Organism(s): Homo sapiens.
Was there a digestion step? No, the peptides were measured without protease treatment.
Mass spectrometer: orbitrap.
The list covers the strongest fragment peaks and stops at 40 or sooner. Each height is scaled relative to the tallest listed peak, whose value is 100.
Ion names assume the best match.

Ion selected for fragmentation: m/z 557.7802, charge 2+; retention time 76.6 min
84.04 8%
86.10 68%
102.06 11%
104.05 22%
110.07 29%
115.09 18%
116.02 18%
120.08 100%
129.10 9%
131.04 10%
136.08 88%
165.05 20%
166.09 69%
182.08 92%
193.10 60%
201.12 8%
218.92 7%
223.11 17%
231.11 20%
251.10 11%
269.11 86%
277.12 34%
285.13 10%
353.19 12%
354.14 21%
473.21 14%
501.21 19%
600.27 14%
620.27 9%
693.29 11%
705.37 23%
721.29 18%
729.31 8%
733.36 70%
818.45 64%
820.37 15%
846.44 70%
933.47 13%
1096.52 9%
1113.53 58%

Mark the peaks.
y1 182.08 | y2 269.11 | b5 473.21 | b6 620.27 | b7 733.36 | b8 846.44 | b9 933.47 | y2-H2O 251.10 | a7 705.37 | a8 818.45 | int IS 201.12 | Imm-L/I 86.10 | Imm-F 120.08 | Imm-Y 136.08

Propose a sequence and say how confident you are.
GSDGRFLISY 0.99

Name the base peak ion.
The signal at m/z 120.08 corresponds to Imm-F, namely the immonium ion of phenylalanine.